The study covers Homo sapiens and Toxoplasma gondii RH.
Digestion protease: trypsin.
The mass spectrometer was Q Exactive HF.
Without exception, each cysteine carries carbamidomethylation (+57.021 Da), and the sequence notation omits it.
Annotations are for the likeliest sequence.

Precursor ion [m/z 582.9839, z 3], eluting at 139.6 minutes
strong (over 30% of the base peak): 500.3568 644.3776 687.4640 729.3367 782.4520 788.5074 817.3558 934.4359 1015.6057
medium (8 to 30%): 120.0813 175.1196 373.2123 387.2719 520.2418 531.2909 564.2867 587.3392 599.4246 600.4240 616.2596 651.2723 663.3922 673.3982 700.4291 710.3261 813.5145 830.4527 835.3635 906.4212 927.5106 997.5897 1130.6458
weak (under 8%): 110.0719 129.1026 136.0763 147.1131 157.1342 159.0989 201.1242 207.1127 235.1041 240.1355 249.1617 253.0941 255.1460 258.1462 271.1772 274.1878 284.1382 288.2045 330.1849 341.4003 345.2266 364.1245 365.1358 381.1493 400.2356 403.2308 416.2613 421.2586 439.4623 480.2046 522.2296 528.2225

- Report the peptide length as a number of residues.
  Its length is 15 residues.

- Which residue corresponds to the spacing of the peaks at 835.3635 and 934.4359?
  The spacing of 99.0724 matches valine (V), whose residue mass is 99.0684.

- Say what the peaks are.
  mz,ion
147.11,y1
373.21,y3
587.34,y5
700.43,y6
813.51,y7
830.45,y14^2+
522.23,b4
651.27,b5
835.36,b7
934.44,b8
129.10,y1-H2O
258.15,y2-H2O
817.36,b7-H2O
136.08,imm(Y)

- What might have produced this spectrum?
  1. SRYDEPSVLLTLPEK [confident]